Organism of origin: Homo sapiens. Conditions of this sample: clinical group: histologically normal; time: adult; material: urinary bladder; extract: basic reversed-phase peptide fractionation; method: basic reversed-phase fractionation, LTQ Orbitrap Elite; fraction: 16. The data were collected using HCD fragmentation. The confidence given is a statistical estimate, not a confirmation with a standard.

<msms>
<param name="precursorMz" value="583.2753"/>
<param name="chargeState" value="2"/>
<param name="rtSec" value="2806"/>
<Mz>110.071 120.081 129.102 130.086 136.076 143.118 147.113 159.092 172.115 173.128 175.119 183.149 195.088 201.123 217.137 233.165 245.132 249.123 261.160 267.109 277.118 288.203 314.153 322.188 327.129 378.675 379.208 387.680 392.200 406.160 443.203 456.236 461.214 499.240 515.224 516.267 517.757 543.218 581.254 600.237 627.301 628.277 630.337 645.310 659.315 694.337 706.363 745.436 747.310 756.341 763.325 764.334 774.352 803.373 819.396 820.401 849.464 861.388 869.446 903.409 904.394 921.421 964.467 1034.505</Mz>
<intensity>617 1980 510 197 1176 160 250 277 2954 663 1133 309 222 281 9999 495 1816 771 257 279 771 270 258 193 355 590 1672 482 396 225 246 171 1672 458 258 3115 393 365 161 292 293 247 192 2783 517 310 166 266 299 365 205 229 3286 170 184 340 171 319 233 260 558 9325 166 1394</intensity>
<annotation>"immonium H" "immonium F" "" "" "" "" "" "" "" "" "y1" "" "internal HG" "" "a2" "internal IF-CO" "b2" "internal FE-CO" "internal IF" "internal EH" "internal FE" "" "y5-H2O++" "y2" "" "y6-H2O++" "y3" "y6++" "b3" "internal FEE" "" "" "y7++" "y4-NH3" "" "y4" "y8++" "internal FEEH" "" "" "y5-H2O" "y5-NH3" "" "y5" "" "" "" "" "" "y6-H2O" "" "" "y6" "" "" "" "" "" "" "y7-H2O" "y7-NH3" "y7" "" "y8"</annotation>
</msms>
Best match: MIFEEHGFR
Confidence in the match: 0.99
Competing matches: none
PTMs: none
Formula: C53H76N14O14S
Error: -2.2 ppm
Share of listed intensity explained: 79%
Species: Homo sapiens
Measured neutral mass: 1164.536 Da